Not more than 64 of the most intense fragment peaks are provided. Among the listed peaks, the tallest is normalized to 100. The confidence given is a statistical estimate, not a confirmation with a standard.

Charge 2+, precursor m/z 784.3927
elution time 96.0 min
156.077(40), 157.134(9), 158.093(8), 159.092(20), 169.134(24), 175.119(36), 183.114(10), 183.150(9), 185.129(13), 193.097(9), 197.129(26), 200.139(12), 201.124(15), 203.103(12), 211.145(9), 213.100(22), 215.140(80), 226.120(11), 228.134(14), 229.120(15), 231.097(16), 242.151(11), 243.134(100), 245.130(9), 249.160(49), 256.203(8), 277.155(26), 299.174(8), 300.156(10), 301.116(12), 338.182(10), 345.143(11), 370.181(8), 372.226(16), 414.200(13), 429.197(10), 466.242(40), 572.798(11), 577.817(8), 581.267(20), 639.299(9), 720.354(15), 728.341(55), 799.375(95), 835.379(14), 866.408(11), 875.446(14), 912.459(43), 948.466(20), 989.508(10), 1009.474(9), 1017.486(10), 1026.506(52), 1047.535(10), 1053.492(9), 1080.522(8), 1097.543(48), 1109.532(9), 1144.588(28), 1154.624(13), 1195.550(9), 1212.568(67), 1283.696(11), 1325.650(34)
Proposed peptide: LEIDANLAFDQYR
Confidence: near certain
Modifications: none
Molecular formula: C70H106N18O23
Theoretical neutral mass: 1566.7678 Da
Explained intensity: 61%
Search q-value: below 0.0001
Organism: Bombyx mori
Order taken from the database: L1-E2
Fragment ions:
156.077(40) (unassigned), 157.134(9) (internal LA-CO), 158.093(8) (y1-NH3), 159.092(20) (unassigned), 169.134(24) (unassigned), 175.119(36) (y1), 183.114(10) (unassigned), 183.150(9) (unassigned), 185.129(13) (internal LA), 193.097(9) (unassigned), 197.129(26) (unassigned), 200.139(12) (internal NL-CO), 201.124(15) (internal ID-CO), 203.103(12) (unassigned), 211.145(9) (unassigned), 213.100(22) (unassigned), 215.140(80) (a2), 226.120(11) (unassigned), 228.134(14) (internal NL), 229.120(15) (internal ID), 231.097(16) (unassigned), 242.151(11) (unassigned), 243.134(100) (b2), 245.130(9) (unassigned), 249.160(49) (unassigned), 256.203(8) (unassigned), 277.155(26) (unassigned), 299.174(8) (internal ANL), 300.156(10) (internal IDA), 301.116(12) (internal DAN), 338.182(10) (y2), 345.143(11) (unassigned), 370.181(8) (unassigned), 372.226(16) (unassigned), 414.200(13) (internal IDAN), 429.197(10) (internal EIDA), 466.242(40) (y3), 572.798(11) (unassigned), 577.817(8) (unassigned), 581.267(20) (y4), 639.299(9) (b6-NH3), 720.354(15) (unassigned), 728.341(55) (y5), 799.375(95) (y6), 835.379(14) (unassigned), 866.408(11) (unassigned), 875.446(14) (unassigned), 912.459(43) (y7), 948.466(20) (unassigned), 989.508(10) (unassigned), 1009.474(9) (y8-NH3), 1017.486(10) (unassigned), 1026.506(52) (y8), 1047.535(10) (unassigned), 1053.492(9) (unassigned), 1080.522(8) (y9-NH3), 1097.543(48) (y9), 1109.532(9) (unassigned), 1144.588(28) (unassigned), 1154.624(13) (unassigned), 1195.550(9) (y10-NH3), 1212.568(67) (y10), 1283.696(11) (unassigned), 1325.650(34) (y11)

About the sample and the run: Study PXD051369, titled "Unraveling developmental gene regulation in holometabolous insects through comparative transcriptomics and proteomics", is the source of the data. The sample analysed here came from Bombyx mori. Experimental condition: material: whole animal; time: pupa, day 3 post-pupation; stage: pupa. Digestion: trypsin. Fragmentation: HCD; instrument: Orbitrap Exploris 480.